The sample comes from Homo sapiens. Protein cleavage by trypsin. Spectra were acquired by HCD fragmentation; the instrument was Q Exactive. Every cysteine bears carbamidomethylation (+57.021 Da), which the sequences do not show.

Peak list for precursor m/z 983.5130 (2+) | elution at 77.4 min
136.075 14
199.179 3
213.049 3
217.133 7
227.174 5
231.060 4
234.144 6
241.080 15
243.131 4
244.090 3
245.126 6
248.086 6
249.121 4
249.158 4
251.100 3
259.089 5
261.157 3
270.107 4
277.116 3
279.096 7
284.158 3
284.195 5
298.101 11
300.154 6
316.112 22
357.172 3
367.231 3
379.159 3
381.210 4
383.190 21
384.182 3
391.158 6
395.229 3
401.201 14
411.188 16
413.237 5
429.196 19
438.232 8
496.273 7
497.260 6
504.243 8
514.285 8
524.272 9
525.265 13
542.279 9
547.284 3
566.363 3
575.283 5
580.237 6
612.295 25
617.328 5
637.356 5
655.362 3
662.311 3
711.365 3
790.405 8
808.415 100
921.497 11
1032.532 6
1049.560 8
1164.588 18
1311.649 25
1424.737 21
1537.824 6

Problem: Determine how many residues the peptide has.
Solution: A total of 18 residues.

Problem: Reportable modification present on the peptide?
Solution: The answer is no.

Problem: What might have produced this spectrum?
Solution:
1) EEGLILFDQIPVSSGFSK (confidence 99%)

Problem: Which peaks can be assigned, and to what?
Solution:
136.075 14 unknown
199.179 3 int. LI-CO
213.049 3 unknown
217.133 7 unknown
227.174 5 int. LI
231.060 4 unknown
234.144 6 y2
241.080 15 b2-H2O
243.131 4 unknown
244.090 3 int. DQ
245.126 6 unknown
248.086 6 unknown
249.121 4 unknown
249.158 4 unknown
251.100 3 unknown
259.089 5 b2
261.157 3 int. LF
270.107 4 unknown
277.116 3 unknown
279.096 7 unknown
284.158 3 int. PVS
284.195 5 int. GLI
298.101 11 b3-H2O
300.154 6 int. EGL
316.112 22 b3
357.172 3 int. DQI
367.231 3 unknown
379.159 3 int. SSGF
381.210 4 y3
383.190 21 unknown
384.182 3 unknown
391.158 6 int. FDQ
395.229 3 unknown
401.201 14 a4
411.188 16 b4-H2O
413.237 5 int. EGLI
429.196 19 b4
438.232 8 y4
496.273 7 unknown
497.260 6 unknown
504.243 8 int. LFDQ
514.285 8 a5
524.272 9 b5-H2O
525.265 13 y5
542.279 9 b5
547.284 3 unknown
566.363 3 unknown
575.283 5 int. PVSSGF
580.237 6 unknown
612.295 25 y6
617.328 5 unknown
637.356 5 b6-H2O
655.362 3 b6
662.311 3 unknown
711.365 3 y7
790.405 8 y8-H2O
808.415 100 y8
921.497 11 y9
1032.532 6 y10-NH3
1049.560 8 y10
1164.588 18 y11
1311.649 25 y12
1424.737 21 y13
1537.824 6 y14

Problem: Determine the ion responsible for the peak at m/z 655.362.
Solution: m/z 655.362 is due to b6, that is, the first 6 residues (EEGLIL), charge 1+.

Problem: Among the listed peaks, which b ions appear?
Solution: b2, b3, b4, b5 and b6.